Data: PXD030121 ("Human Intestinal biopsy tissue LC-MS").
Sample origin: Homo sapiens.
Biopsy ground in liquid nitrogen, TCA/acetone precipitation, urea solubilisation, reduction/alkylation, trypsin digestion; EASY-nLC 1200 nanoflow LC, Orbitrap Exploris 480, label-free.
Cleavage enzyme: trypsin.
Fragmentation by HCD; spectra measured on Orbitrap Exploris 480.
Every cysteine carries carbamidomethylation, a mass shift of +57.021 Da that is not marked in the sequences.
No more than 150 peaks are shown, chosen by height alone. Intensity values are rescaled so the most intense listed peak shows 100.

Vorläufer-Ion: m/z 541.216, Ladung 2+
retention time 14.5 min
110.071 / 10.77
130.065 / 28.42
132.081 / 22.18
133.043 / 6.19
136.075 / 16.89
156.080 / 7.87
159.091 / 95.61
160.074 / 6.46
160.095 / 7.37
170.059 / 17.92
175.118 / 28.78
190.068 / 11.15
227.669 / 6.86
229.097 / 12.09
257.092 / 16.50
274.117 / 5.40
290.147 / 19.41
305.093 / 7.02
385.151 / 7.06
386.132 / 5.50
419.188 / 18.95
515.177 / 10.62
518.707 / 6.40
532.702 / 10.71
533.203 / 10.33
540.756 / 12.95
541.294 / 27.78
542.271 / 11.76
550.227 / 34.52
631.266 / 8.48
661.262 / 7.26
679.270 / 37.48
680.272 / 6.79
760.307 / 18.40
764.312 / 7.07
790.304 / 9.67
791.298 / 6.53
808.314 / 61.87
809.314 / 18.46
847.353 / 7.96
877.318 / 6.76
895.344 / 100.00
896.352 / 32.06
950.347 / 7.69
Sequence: WSEEMEDR
Conf.: 99%
Protein's organism: Homo sapiens
Specificity: one end was not made by the enzyme
Order not shown by the fragments: none
Peak labels:
| m/z | ion |
|---|---|
| 895.344 | y7 |
| 159.091 | immonium W |
| 808.314 | y6 |
| 679.270 | y5 |
| 550.227 | y4 |
| 896.352 | y7+i |
| 175.118 | y1 |
| 290.147 | y2 |
| 419.188 | y3 |
| 809.314 | y6+i |
| 532.702 | prec-NH3^2 |
| 533.203 | prec-NH3^2+i |
| 790.304 | y6-H2O |
| 160.095 | immonium W+i |
| 661.262 | y5-H2O |
| 385.151 | b3-H2O |
| 680.272 | y5+i |
| 274.117 | b2 |